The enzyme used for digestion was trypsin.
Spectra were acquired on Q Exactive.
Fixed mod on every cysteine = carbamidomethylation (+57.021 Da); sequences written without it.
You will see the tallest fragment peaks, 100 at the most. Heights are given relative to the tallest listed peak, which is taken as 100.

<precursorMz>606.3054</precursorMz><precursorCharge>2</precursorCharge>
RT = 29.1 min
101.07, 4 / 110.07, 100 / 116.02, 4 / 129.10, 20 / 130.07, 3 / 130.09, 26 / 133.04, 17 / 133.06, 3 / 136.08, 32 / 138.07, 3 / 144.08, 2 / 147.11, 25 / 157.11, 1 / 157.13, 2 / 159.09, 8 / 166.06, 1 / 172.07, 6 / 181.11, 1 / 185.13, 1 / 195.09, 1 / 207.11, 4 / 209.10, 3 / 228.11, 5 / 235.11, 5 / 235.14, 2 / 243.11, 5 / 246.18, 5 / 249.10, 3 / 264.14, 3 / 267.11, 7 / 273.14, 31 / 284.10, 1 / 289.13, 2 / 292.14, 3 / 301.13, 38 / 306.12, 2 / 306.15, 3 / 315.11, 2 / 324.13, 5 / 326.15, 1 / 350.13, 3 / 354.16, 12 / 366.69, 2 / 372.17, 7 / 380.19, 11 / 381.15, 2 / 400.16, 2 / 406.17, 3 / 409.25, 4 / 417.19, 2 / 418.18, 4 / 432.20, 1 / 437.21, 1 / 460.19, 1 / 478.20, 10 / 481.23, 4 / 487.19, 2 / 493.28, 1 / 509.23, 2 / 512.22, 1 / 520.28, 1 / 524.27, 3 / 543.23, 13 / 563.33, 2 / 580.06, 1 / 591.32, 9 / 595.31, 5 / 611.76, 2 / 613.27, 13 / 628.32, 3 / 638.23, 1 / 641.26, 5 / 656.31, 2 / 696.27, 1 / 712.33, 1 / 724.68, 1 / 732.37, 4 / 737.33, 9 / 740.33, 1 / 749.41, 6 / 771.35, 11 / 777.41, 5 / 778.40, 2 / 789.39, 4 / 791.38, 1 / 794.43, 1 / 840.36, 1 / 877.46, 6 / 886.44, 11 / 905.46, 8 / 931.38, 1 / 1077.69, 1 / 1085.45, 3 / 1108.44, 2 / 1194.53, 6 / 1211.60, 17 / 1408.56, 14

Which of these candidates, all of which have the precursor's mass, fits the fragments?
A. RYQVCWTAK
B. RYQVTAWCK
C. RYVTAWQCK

Result: C, RYVTAWQCK.

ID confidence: confident, 99%
Assigned peaks: 101.07 [Q immonium]; 129.10 [y1-H2O]; 130.09 [y1-NH3]; 133.04 [C(cam) immonium]; 136.08 [Y immonium]; 147.11 [y1]; 159.09 [W immonium]; 289.13 [y2-H2O]; 417.19 [y3-H2O]; 418.18 [y3-NH3]; 563.33 [a5]; 591.32 [b5]; 749.41 [a6]; 777.41 [b6]; 877.46 [a7]; 905.46 [b7]; 1211.60 [parent]